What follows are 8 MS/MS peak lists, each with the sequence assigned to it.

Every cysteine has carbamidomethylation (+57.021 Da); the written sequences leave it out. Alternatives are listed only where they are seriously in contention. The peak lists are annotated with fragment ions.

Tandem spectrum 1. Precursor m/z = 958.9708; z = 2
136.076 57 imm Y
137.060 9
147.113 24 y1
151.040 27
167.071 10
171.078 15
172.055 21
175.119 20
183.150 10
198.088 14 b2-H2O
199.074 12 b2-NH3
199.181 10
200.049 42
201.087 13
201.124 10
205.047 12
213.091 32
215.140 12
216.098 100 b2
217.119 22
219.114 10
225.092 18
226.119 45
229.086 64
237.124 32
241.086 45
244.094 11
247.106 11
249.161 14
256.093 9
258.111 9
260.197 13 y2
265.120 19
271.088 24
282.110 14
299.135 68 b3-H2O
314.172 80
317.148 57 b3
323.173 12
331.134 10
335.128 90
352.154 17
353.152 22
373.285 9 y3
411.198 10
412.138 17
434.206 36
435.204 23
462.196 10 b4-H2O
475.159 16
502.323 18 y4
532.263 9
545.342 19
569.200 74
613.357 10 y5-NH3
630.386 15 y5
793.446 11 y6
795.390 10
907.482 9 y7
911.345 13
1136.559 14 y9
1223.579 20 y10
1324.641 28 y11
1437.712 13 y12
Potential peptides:
  TNTYLTSNDNYQELLK (very strong)
Modified residues: none; Taxon: Saccharomyces cerevisiae

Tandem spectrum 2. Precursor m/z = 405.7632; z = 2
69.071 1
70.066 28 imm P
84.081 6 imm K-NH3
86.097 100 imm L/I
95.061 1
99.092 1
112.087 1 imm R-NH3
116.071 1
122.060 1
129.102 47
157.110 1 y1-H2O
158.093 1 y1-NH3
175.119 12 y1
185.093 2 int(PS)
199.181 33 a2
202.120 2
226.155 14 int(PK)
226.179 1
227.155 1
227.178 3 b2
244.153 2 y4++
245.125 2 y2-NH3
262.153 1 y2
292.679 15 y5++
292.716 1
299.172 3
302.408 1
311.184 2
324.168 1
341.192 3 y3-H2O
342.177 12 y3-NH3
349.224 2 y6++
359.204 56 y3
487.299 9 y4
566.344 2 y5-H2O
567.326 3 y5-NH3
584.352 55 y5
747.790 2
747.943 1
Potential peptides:
  ILPKPSR (very strong)
Modified residues: none

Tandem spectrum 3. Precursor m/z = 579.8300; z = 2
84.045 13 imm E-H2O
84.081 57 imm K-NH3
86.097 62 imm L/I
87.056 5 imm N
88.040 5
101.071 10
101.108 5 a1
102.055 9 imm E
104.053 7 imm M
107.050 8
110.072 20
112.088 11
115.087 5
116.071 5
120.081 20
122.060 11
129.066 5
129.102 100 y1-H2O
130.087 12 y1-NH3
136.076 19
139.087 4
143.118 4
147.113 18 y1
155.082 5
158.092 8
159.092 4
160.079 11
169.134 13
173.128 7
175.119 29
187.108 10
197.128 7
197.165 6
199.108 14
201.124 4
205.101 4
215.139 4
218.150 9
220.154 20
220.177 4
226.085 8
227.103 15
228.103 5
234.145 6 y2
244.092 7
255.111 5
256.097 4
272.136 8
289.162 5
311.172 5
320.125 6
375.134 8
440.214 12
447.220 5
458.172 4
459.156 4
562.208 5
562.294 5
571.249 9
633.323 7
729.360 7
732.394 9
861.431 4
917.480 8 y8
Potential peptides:
  KIPVNEMISK (strong)
Modified residues: none; Taxon: Saccharomyces cerevisiae

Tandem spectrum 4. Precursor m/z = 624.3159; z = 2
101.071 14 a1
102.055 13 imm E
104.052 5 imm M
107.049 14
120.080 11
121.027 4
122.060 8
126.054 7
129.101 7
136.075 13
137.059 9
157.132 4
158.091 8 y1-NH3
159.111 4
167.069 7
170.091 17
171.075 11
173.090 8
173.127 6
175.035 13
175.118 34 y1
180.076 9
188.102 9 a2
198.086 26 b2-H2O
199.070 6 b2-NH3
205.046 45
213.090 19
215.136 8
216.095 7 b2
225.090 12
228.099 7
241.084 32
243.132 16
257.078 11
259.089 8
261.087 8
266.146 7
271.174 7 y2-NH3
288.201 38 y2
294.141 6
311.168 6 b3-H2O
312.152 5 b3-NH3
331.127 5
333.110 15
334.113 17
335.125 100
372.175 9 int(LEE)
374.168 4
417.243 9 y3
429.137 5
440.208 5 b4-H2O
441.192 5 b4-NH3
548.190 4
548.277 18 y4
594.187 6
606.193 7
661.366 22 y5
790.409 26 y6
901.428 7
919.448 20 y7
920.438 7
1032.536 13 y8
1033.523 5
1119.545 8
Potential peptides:
  QSLEELMELR (very strong)
Modified residues: none; Taxon: Saccharomyces cerevisiae

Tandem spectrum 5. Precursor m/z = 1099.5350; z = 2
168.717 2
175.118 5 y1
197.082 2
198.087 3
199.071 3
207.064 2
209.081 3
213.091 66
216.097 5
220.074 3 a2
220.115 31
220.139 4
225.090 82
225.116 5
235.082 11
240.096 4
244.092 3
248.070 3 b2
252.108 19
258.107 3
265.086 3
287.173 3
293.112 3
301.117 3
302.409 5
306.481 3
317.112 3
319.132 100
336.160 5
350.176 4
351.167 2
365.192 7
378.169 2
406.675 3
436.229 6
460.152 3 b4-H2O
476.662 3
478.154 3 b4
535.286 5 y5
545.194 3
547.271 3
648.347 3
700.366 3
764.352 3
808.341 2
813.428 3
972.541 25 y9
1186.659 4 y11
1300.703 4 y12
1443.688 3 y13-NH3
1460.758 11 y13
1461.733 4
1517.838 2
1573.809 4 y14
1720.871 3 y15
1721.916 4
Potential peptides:
  SCTEFICNTLPQVITTSAR (strong)
Modified residues: only the fixed ones; Taxon: Saccharomyces cerevisiae

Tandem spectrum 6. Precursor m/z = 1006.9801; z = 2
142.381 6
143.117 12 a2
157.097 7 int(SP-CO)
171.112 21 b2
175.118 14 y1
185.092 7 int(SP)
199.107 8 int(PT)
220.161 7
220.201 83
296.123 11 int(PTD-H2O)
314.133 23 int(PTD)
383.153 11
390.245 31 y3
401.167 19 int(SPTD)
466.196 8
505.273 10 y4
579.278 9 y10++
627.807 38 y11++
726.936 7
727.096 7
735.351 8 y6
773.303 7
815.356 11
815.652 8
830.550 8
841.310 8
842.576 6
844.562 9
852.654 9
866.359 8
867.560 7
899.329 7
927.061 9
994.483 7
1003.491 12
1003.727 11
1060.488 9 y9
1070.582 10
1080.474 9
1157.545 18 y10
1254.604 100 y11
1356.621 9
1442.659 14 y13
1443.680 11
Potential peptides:
  AVSPTDSTPPSTHTEDSKR (very strong)
Modified residues: none

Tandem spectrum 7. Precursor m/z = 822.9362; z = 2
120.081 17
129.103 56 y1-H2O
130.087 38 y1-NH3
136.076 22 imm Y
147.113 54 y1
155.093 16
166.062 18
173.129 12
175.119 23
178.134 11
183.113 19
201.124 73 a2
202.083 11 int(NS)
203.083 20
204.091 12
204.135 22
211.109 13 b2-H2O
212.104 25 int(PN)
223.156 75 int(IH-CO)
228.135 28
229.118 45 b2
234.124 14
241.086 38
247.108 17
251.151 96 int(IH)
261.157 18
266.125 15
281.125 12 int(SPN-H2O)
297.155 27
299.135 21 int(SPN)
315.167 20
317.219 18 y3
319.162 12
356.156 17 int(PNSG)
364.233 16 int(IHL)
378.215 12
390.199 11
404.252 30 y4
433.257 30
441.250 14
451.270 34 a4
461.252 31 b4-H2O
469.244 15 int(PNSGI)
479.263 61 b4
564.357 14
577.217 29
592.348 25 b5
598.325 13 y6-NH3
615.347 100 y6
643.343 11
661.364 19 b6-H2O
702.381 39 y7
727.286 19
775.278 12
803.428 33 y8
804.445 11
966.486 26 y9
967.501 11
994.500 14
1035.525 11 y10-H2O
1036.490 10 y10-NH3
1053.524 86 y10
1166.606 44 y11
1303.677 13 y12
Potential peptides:
  EVIHLSYTSPNSGIK (very strong)
Modified residues: none; Taxon: Saccharomyces cerevisiae

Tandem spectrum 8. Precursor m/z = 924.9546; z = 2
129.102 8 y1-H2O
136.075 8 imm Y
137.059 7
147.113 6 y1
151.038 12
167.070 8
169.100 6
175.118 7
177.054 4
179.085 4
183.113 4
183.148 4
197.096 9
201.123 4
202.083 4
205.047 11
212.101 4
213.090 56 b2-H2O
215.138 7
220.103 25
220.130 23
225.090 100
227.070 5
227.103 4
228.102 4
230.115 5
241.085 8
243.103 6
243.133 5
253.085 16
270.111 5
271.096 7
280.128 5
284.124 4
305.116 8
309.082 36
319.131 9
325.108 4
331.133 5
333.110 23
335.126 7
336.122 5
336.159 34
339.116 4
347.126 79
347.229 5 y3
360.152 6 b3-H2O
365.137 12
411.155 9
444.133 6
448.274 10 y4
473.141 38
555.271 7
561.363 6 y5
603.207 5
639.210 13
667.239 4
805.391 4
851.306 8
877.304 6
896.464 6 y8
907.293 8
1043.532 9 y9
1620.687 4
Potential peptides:
  ETFSNQVFGYDITSLK (strong)
Modified residues: none; Taxon: Saccharomyces cerevisiae

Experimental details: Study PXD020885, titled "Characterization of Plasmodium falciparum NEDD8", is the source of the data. Species: Saccharomyces cerevisiae. Digestion enzyme: trypsin. The mass spectrometer used was Q Exactive HF, with HCD as the fragmentation method.